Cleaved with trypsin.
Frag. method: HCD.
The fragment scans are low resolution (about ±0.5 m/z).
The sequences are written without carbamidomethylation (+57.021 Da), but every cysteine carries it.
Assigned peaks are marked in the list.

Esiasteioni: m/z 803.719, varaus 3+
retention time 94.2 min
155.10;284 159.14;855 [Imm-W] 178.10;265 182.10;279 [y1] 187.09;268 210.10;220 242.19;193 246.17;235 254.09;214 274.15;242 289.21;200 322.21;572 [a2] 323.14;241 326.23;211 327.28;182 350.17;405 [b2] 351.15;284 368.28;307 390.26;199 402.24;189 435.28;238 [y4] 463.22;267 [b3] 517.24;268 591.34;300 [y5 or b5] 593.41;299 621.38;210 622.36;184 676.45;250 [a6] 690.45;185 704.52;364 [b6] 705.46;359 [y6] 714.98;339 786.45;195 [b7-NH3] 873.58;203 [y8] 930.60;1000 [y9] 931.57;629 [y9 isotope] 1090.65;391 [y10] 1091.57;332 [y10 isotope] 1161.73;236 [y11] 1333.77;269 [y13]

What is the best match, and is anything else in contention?
WYLAGIVSWGDACGAPNRPGVY
Probability: 0.99
Other possibilities: -

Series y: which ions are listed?
y1, y4, y6, y8, y9, y10, y11 and y13.